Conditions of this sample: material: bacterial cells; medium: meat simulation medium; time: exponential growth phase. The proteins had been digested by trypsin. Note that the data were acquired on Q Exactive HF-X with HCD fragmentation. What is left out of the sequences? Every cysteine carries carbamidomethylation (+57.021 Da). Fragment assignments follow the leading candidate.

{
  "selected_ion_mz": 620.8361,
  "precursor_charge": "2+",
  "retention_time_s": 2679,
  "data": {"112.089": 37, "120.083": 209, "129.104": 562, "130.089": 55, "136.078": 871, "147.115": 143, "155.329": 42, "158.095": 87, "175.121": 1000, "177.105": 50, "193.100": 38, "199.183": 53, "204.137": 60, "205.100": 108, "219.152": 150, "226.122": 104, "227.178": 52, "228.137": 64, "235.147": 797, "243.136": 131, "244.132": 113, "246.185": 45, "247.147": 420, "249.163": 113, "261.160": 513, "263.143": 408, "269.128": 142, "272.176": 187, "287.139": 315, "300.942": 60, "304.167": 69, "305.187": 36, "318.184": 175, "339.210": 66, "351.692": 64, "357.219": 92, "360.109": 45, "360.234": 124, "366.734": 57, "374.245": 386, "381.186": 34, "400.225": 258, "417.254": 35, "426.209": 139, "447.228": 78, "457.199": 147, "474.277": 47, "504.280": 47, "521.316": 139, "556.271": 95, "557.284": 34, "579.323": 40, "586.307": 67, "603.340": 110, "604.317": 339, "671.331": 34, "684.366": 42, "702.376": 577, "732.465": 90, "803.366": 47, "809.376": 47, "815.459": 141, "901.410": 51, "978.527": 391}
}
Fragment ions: 129.10 y1-H2O, 130.09 y1-NH3, 136.08 imm Y, 147.12 y1, 235.15 a2, 246.19 y2, 263.14 b2, 351.69 y6++, 357.22 y3-H2O, 426.21 b3, 457.20 internal-PTEE, 556.27 internal-PTEEV, 684.37 y6-H2O, 702.38 y6, 815.46 y7, 978.53 y8
Candidate: YVYLPTEEVK (confidence 99%)
Modified residues: none
Chemical formula: C59H89N11O18
Explained intensity: 41%